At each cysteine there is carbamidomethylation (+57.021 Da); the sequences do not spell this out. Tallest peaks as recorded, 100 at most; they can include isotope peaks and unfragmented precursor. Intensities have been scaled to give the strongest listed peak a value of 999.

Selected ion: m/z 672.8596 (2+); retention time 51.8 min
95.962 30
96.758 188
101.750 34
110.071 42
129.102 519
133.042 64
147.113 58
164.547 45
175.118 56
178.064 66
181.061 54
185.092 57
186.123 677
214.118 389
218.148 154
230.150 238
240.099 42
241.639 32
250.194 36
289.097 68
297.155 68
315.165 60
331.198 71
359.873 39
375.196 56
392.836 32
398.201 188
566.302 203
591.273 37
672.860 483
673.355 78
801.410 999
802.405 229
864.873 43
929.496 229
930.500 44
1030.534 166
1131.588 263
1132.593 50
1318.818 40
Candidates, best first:
* NVTTKPISEAER, firm
Modifications: none
Monoisotopic mass: 1343.7045 Da
Share of listed intensity explained: 70%
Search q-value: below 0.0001
Protein: SAP domain-containing protein (TRIADDRAFT_54088, B3RR28)
Residues: 113-124
Observed mass: 1343.705 Da
Residues the ladder does not order: N1-V2, P6-I7, S8-E9, A10-E11
Fragment assignments:
m/z 175.12: y_1
m/z 186.12: a_2
m/z 214.12: b_2
m/z 230.15: int TK
m/z 297.16: b_3-H2O
m/z 315.17: b_3
m/z 331.20: int TTK
m/z 375.20: y_3
m/z 398.20: b_4-H2O
m/z 566.30: y_10++
m/z 591.27: y_5
m/z 672.86: p++
m/z 673.36: p++ isotope
m/z 801.41: y_7
m/z 929.50: y_8
m/z 930.50: y_8 isotope
m/z 1030.53: y_9
m/z 1131.59: y_10
m/z 1132.59: y_10 isotope

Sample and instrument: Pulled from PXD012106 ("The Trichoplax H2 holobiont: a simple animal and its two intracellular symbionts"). This one is from Trichoplax sp. H2. Recorded for this sample: material: whole animals. Proteins were cut into peptides with trypsin. Mass spectrometer: Q Exactive. Fragmentation method: HCD.